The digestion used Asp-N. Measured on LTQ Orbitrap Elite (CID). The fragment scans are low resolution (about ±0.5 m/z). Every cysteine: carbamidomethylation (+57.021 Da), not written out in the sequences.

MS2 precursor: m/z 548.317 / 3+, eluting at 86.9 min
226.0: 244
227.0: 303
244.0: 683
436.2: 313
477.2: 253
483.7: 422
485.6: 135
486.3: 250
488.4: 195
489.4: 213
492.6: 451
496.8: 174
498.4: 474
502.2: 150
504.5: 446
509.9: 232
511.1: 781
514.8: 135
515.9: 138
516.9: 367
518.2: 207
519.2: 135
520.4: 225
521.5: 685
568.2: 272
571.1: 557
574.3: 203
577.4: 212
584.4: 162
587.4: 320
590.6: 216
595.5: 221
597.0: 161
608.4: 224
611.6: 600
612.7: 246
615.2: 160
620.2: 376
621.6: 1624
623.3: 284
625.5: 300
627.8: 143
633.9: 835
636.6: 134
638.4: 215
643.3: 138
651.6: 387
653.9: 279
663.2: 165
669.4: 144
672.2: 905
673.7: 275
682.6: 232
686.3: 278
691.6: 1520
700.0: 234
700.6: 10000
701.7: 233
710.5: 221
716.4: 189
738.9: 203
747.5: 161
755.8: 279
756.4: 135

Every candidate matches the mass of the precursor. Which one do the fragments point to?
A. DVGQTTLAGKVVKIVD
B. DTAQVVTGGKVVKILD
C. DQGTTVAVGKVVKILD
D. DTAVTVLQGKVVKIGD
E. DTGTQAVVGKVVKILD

C fits best.

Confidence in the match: 0.99
Peak identities: 700.6 -> y14++, 621.6 -> y12++, 691.6 -> y14-H2O++, 672.2 -> y13++, 633.9 -> b13-NH3++ or b13-H2O++, 244.0 -> b2, 587.4 -> y5